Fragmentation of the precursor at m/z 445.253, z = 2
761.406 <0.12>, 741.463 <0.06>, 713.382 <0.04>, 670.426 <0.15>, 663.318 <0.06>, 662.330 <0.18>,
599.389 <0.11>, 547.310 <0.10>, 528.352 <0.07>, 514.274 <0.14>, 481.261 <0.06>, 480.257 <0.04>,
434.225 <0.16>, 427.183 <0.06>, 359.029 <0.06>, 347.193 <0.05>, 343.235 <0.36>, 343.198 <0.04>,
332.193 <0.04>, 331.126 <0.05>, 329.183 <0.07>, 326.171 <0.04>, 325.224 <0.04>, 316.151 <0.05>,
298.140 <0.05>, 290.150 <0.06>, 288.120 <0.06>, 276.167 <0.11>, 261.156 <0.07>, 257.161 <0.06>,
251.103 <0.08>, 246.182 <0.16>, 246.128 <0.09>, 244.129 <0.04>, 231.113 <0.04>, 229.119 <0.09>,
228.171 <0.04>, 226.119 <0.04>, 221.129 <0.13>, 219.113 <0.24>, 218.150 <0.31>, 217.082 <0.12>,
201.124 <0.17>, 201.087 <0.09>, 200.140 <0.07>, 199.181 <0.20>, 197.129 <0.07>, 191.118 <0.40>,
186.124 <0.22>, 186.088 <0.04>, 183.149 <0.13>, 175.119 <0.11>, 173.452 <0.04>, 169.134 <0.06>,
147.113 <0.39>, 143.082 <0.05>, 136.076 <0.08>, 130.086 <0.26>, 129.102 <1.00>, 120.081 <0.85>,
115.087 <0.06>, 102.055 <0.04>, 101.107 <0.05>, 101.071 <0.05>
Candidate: KVDISEAK
Chance of being right: 0.99
Not ruled out: none in contention
PTMs: none
Chemical formula: C38H68N10O14
Calculated mass: 888.4916 Da
Share of listed intensity explained: 39%
Bond coverage: 7 of 7
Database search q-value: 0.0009
Protein: Electron transfer flavoprotein FAD-binding domain protein (etfA, D5RDU7)
Location: 263-270
Protein's organism: Fusobacterium nucleatum
Measured neutral mass: 888.491 Da
Peptide ends: one end was not made by the enzyme
What each peak is:
  147.113 y1
  218.150 y2
  347.193 y3
  434.225 y4
  547.310 y5
  662.330 y6
  761.406 y7
  228.171 b2
  343.198 b3
  129.102 y1-H2O
  130.086 y1-NH3
  200.140 y2-H2O
  201.124 y2-NH3
  329.183 y3-H2O
  326.171 b3-NH3
  101.107 a1
  288.120 int(SEA)
  298.140 int(DIS-H2O)
  316.151 int(DIS)
  102.055 immonium E

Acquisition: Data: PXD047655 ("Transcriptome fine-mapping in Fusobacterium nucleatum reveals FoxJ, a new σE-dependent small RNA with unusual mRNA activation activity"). Origin (species): Fusobacterium nucleatum subsp. nucleatum ATCC 23726. Recorded for this sample: strain: ATCC 23726; material: cells; genome: NZ_CP028109.1. Digest: trypsin. Run on Orbitrap Fusion, fragmented with HCD.